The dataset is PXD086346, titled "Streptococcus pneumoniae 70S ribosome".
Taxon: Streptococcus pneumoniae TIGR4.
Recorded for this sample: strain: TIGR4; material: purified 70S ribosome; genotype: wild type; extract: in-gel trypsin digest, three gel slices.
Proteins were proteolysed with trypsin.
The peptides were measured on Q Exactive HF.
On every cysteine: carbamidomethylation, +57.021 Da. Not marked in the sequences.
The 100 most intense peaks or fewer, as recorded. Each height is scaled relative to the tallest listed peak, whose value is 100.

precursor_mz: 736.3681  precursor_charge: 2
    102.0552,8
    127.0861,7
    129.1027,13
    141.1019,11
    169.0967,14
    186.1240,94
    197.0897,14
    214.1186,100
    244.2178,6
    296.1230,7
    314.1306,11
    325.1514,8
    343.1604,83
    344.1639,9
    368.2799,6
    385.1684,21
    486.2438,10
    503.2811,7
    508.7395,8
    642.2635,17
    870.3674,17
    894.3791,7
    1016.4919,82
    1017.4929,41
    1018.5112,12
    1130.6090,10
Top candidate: NVEIPATDEQLDK, probability 90%
Modified residues: none; Mass error: +1.0 ppm; Explained intensity: 82%; Backbone bonds with an ion: 4 of 12; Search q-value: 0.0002; From protein: Glutamine synthetase (glnA, A0A0H2UNQ5); Species: Streptococcus pneumoniae; Observed mass: 1470.722 Da; Order not fixed by the main ion series: N1-V2, P5-E9, Q10-K13
Assignments: {"102.06": "E immonium", "129.10": "y1-H2O+", "141.10": "int PA-CO", "169.10": "int PA", "186.12": "a2+", "197.09": "b2-NH3+", "214.12": "b2+", "325.15": "b3-H2O+", "343.16": "b3+", "344.16": "b3+ 13C", "385.17": "int PATD", "503.28": "y4+", "508.74": "y9++", "1016.49": "y9+", "1017.49": "y9+ 13C"}